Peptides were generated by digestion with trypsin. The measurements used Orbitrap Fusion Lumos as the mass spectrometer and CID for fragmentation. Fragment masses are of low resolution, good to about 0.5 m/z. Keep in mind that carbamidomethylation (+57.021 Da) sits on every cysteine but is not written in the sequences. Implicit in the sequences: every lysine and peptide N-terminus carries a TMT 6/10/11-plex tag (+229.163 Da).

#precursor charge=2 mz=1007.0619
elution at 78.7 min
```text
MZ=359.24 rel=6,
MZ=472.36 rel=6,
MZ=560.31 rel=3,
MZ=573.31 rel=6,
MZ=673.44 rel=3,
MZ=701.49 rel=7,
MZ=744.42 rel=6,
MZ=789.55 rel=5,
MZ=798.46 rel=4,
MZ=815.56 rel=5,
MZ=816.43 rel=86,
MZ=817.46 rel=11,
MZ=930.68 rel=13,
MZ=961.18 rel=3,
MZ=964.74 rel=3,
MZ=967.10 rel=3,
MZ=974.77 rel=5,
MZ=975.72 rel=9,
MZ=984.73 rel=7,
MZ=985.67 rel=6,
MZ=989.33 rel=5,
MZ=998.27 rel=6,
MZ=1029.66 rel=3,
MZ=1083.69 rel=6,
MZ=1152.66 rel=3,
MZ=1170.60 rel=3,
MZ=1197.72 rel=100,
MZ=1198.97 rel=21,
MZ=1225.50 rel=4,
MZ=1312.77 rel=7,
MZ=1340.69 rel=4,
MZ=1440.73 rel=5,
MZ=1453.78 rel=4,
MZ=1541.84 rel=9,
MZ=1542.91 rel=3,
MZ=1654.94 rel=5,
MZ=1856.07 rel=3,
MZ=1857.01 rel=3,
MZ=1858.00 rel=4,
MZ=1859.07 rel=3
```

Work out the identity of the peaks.
- 359.24: b1
- 472.36: b2
- 560.31: y5
- 573.31: b3
- 701.49: b4
- 744.42: y7
- 798.46: b5-H2O
- 816.43: b5
- 817.46: b5 13C
- 930.68: y9
- 984.73: b7
- 998.27: prec-H2O^2+
- 1029.66: y10
- 1152.66: b9-H2O
- 1170.60: b9
- 1197.72: y12
- 1340.69: b11
- 1440.73: y14
- 1453.78: b12
- 1541.84: y15
- 1542.91: y15 13C
- 1654.94: y16

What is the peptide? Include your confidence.
- ELTQDPAVSVALGQTVR: 99%

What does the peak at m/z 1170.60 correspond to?
m/z 1170.60 is due to b9, that is, the first 9 residues (ELTQDPAVS), charge 1+.

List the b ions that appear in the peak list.
b1, b2, b3, b4, b5, b7, b9, b11 and b12.